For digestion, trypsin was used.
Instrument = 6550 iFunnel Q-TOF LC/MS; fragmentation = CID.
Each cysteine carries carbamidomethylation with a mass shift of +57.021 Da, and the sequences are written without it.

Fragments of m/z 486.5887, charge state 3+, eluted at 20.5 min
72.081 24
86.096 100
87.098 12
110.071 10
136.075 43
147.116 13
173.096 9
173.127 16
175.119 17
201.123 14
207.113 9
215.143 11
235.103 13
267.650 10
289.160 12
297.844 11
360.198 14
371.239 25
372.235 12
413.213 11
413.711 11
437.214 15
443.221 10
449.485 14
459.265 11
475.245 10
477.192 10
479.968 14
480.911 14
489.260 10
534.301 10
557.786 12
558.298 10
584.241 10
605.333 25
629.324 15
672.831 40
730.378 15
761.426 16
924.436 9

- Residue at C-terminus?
  Arginine, written R.

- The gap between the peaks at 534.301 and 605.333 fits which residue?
  The match is alanine (A): gap 71.032, residue mass 71.037.

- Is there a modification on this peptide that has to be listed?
  No, none to report.

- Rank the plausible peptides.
  LSGSHSQGVAYPVR (0.99)

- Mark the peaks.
  175.12 → y1
371.24 → y3
534.30 → y4
605.33 → y5
761.43 → y7
629.32 → y12++
672.83 → y13++
201.12 → b2
924.44 → b10
173.13 → a2
480.91 → precursor-NH3+++
72.08 → immonium V
86.10 → immonium L/I
110.07 → immonium H
136.08 → immonium Y
87.10 → immonium L/I isotope